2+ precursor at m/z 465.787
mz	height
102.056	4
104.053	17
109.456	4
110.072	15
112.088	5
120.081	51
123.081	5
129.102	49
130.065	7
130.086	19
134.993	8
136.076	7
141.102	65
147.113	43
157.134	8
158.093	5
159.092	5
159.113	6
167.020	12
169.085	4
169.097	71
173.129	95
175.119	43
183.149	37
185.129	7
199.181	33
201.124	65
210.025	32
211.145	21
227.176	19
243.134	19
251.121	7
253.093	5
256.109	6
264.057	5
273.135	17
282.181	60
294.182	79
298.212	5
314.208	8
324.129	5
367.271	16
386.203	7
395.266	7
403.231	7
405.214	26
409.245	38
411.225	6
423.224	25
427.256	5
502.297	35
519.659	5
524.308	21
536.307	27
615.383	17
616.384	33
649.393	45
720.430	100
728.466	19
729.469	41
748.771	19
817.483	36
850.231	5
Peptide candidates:
#1 LPALIEFK	99%
Modifications: none | Theoretical neutral mass: 929.5586 Da | Intensity explained: 62%
Annotation:
  102.056 immonium E
  120.081 immonium F
  129.102 y1-H2O
  130.086 y1-NH3
  141.102 int. PA-CO
  147.113 y1
  157.134 int. AL-CO
  169.097 int. PA
  183.149 a2
  185.129 int. AL
  199.181 int. LI-CO
  211.145 b2
  227.176 int. LI
  243.134 int. IE
  282.181 b3
  294.182 y2
  298.212 int. ALI
  367.271 a4
  395.266 b4
  405.214 y3-H2O
  409.245 y7++
  423.224 y3
  427.256 int. ALIE
  524.308 int. PALIE
  536.307 y4
  649.393 y5
  720.430 y6
  817.483 y7

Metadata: Organism(s): Macrostomum lignano. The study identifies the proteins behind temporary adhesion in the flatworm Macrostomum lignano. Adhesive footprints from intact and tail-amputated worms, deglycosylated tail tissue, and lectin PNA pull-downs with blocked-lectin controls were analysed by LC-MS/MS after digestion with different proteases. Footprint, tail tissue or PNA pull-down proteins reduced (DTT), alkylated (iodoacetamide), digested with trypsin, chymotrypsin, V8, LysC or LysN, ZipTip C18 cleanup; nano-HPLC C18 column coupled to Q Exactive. Recorded for this sample: strain: DV1; material: tail tissue; extract: deglycosylated. Proteolysis was carried out with trypsin. MS instrument: Q Exactive | fragmentation: HCD.